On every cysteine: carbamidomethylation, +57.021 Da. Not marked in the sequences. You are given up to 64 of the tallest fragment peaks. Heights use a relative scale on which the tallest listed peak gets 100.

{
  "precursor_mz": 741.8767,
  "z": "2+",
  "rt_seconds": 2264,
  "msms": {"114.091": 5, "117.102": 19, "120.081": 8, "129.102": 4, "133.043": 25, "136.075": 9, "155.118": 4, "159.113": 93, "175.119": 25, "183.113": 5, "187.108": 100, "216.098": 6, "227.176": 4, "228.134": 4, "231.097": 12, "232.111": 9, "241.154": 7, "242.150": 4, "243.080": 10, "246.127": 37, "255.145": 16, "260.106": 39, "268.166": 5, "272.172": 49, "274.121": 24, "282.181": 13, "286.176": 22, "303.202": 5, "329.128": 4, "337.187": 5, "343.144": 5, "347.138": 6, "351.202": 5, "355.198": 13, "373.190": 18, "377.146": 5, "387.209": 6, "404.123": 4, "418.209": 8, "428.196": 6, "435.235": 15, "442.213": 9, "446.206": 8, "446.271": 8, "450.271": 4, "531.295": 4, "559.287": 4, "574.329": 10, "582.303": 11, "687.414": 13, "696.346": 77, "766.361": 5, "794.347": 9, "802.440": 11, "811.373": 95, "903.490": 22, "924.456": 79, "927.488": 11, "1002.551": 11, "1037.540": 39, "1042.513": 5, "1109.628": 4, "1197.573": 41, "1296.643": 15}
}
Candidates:
#1 SVVCLLN[Deamidated]NFYPR (firm, 99%)
Modified residues: deamidation on N7
Molecular formula: C67H103N17O19S
Monoisotopic mass: 1481.7337 Da
Precursor error: +3.5 ppm
Backbone bonds with an ion: 10 of 11
Peak labels: 120.081 is imm(F), 133.043 is imm(C(cam)), 136.075 is imm(Y), 159.113 is a2, 175.119 is y1, 187.108 is b2, 227.176 is LL internal, 232.111 is VC-CO internal, 246.127 is CL-CO internal, 255.145 is y2-NH3, 260.106 is VC internal, 268.166 is b3-H2O, 272.172 is y2, 274.121 is CL internal, 286.176 is b3, 373.190 is VCL internal, 377.146 is N[Deamidated]NF internal, 387.209 is CLL internal, 418.209 is y3-NH3, 428.196 is b4-H2O, 435.235 is y3, 446.206 is b4, 531.295 is a5, 559.287 is b5, 582.303 is y4, 696.346 is y5, 794.347 is y6-NH3, 811.373 is y6, 924.456 is y7, 1037.540 is y8, 1197.573 is y9, 1296.643 is y10

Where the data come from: The sample was obtained from Homo sapiens. Conditions of this sample: material: urine; clinical group: healthy; extract: protein fraction (ultrafiltration retentate, digested); fraction: fraction 3-5; method: LC-MS/MS, Q Exactive. Spectra were acquired by HCD fragmentation.